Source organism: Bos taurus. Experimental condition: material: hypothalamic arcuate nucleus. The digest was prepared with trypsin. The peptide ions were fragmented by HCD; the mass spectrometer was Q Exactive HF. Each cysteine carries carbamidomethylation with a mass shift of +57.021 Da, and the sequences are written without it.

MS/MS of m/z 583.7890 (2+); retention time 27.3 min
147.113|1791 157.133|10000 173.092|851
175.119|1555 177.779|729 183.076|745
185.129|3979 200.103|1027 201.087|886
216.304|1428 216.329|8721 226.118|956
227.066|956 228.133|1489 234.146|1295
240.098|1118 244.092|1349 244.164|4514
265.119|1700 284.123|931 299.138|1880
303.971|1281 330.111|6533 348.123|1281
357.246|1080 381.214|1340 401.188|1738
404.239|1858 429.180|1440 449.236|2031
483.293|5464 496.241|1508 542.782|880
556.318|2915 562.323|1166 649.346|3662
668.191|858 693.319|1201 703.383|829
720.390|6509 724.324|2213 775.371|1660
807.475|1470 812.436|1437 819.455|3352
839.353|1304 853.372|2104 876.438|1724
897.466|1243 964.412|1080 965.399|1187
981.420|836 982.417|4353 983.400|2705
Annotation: y1 +K 147.11, y4 +SNT 449.24, y5 +L 562.32, y7 +AS 720.39, y8 +V 819.46, b2 +EA 201.09, b3 +M[+15.9949] 348.12, b2-H2O 183.08, b3-CH4SO 284.12, b3-H2O 330.11, b4-H2O 429.18, a2 173.09
First choice: EAM[+15.9949]VASLSNTK [confident, 99%]
Chemical formula: C47H83N13O19S
Theoretical neutral mass: 1165.5649 Da
Error: -1.2 ppm
Explained intensity: 23%
Backbone bonds with an ion: 6 of 10
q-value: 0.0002
Protein match: Adenylate kinase isoenzyme 5 (Ak5, A4IFD0)
Location: 446-456
Organism: Bos taurus
Precursor neutral mass: 1165.563 Da